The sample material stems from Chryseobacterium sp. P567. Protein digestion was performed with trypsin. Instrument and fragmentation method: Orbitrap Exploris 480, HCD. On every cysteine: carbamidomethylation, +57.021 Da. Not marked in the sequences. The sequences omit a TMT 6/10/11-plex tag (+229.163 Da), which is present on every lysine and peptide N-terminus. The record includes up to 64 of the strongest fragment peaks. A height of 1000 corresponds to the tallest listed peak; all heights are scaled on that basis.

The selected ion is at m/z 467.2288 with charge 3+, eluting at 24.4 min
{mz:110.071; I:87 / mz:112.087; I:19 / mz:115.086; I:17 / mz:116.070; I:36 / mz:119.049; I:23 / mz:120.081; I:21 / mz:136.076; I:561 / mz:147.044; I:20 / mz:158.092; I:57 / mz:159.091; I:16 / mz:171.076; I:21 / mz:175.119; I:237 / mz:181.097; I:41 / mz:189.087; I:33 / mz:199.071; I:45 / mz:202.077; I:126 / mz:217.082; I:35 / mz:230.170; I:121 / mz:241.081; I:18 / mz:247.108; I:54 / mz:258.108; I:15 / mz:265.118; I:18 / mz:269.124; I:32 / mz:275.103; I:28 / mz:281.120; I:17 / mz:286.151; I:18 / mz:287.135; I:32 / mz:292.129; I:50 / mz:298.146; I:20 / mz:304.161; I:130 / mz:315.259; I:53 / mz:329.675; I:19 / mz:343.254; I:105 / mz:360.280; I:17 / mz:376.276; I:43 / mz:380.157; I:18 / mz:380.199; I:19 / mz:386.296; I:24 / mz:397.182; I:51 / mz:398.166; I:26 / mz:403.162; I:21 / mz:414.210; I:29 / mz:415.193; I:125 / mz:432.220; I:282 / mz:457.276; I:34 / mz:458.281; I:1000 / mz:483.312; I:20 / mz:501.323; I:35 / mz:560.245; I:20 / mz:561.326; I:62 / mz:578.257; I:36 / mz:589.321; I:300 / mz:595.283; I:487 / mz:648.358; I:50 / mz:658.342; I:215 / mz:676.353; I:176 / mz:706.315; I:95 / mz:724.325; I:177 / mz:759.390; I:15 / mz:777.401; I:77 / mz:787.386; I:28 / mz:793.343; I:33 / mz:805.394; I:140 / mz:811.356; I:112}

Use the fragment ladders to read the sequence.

The precursor ion (m/z 467.2288, charge 3+) has a neutral mass of 1398.665 Da.

Take water plus a proton (19.018) as the start and read the y series from the C-terminus:
y1 175.119: +156.101 = R
y2 304.161: +129.042 = E
y3 432.220: +128.059 = Q
y4 595.283: +163.063 = Y
y5 724.325: +129.042 = E
y6 811.356: +87.031 = S
From the end of the y ladder to the whole peptide (MH+): 588.32 = a gap that this step does not resolve

The b ladder begins at 1.007 (a proton) and is read from the N-terminus:
b1 343.254: +342.247 = L/I with the terminal +229.16
b2 458.281: +115.027 = D
b3 589.321: +131.040 = M
b4 676.353: +87.032 = S
b5 805.394: +129.041 = E

matched_peptide = IDMSEYQER; calculated_mass = 1398.665 Da. These steps cannot tell L from I.

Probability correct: 99%
Labelled peaks:
| m/z | ion |
|---|---|
| 458.281 | b2 |
| 136.076 | Imm-Y |
| 595.283 | y4 |
| 589.321 | b3 |
| 432.220 | y3 |
| 175.119 | y1 |
| 658.342 | b4-H2O |
| 724.325 | y5 |
| 676.353 | b4 |
| 805.394 | b5 |
| 304.161 | y2 |
| 415.193 | y3-NH3 |
| 230.170 | cleaved tag |
| 811.356 | y6 |
| 343.254 | b1 |
| 706.315 | y5-H2O |
| 777.401 | a5 |
| 561.326 | a3 |
| 158.092 | y1-NH3 |
| 315.259 | a1 |
| 292.129 | YQ internal |
| 648.358 | a4 |
| 199.071 | SE-H2O internal |
| 578.257 | y4-NH3 |
| 217.082 | SE internal |
| 189.087 | SE-CO internal |
| 793.343 | y6-H2O |
| 287.135 | y2-NH3 |
| 414.210 | y3-H2O |
| 787.386 | b5-H2O |
| 298.146 | y4²⁺ |
| 112.087 | Imm-R-NH3 |
| 286.151 | y2-H2O |
| 258.108 | QE internal |